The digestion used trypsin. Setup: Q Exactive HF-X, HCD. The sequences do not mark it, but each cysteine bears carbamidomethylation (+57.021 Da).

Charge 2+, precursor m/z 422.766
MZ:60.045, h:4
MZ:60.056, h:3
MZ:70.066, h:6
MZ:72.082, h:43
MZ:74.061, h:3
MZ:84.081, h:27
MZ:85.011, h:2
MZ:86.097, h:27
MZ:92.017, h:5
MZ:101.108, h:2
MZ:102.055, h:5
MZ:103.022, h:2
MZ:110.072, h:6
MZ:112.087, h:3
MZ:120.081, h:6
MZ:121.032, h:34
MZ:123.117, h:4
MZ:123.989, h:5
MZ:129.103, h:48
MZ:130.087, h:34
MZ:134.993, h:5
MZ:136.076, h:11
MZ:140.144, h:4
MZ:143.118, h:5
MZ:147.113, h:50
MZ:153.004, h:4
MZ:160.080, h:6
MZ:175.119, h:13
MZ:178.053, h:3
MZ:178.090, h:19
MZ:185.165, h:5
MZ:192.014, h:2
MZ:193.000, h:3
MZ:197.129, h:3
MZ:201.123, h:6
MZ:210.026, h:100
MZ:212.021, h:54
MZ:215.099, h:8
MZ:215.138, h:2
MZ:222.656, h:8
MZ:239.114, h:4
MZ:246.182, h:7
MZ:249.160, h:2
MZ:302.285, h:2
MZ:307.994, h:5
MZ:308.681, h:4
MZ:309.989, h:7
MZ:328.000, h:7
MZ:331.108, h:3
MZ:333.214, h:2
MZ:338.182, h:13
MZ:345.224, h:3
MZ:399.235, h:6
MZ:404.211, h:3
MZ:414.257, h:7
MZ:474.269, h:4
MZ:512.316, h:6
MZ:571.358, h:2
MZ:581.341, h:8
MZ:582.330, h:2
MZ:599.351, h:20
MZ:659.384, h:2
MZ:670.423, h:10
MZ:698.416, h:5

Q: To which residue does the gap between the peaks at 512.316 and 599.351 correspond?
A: For a gap of 87.035, the match is serine (S), with residue mass 87.032.

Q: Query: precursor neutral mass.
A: It comes to 843.517 Da, via (m/z − 1.00728) × 2.

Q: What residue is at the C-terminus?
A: Lysine [K].

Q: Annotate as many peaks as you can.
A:
147.113,y1
246.182,y2
333.214,y3
399.235,b3
512.316,b4
599.351,b5
698.416,b6
129.103,y1-H2O
130.087,y1-NH3
215.138,y4-NH3 2+
581.341,b5-H2O
582.330,b5-NH3
571.358,a5
670.423,a6
414.257,p-NH3 2+
60.045,immonium S
72.082,immonium V
84.081,immonium K-NH3
86.097,immonium L/I
101.108,immonium K
102.055,immonium E
112.087,immonium R-NH3

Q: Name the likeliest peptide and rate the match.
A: RLELSVK
P(correct): 90%

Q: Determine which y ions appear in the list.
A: y1, y2 and y3.

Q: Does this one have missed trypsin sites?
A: Missed after R1; count 1.

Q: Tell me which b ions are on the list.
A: b3, b4, b5 and b6.